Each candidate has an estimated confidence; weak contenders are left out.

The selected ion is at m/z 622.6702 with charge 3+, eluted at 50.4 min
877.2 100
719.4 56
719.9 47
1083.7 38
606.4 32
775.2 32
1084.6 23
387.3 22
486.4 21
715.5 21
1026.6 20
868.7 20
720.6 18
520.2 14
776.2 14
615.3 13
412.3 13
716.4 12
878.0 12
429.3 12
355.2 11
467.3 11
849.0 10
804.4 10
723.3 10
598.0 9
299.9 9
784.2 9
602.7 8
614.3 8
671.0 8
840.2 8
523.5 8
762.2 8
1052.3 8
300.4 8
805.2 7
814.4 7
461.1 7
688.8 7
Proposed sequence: LGEEPEKGPDVTQVLVR - confident
Modifications: none | Molecular formula: C81H136N22O28 | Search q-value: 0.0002 | Measured neutral mass: 1864.989 Da | Specificity: one end was not made by the enzyme | Stretches of unproven order: G2-E3, P9-D10, T12-Q13, L15-R17
Fragment annotation:
387.3: y3
429.3: b4
486.4: y4
606.4: y11^2+
671.0: y12^2+
715.5: y6
716.4: y6 isotope
719.4: y13^2+
775.2: y14-H2O^2+
784.2: y14^2+
814.4: y7
877.2: y16^2+
1026.6: y9
1083.7: y10
1084.6: y10 isotope

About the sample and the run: The sample derives from Arabidopsis thaliana. The sample: genotype: DCS6 overexpression (YFP tag); treatment: immunoprecipitation bait DCS6 (YFP tag). The digesting enzyme was trypsin. Spectra from Orbitrap Fusion, fragmentation method HCD. The fragment scans are low resolution (about ±0.5 m/z).